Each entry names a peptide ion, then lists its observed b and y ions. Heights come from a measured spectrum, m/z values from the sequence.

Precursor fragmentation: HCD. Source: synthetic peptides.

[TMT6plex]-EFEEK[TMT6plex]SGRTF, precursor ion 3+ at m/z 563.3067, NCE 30
166.086 65 y(1)
267.134 74 y(2)
359.213 76 b(1)
462.777 100 y(6) 2+
480.257 11 y(4)
506.281 33 b(2)
527.298 94 y(7) 2+
561.316 91 b(5) 2+
567.289 15 y(5)
591.819 22 y(8) 2+
604.832 28 b(6) 2+
633.343 41 b(7) 2+
635.324 52 b(3)
665.354 41 y(9) 2+
764.366 20 b(4)

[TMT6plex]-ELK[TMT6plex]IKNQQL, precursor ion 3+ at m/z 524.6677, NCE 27
132.102 22 y(1)
260.160 39 y(2)
372.224 39 y(6) 2+
607.395 74 y(8) 2+
656.921 100 b(7) 2+
720.951 22 b(8) 2+
829.555 22 b(3)

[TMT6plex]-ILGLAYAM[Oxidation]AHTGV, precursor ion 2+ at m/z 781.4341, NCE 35
175.108 3 y(2)
276.155 7 y(3)
343.254 46 b(1)
413.214 38 y(4)
456.338 27 b(2)
484.251 8 y(5)
513.360 21 b(3)
626.444 44 b(4)
631.287 3 y(6)
643.860 22 b(10) 2+
694.384 16 b(11) 2+
697.481 100 b(5)
702.324 3 y(7)
722.895 8 b(12) 2+
860.544 58 b(6)
931.581 65 b(7)
1078.617 30 b(8)
1149.654 28 b(9)
1219.614 3 y(12)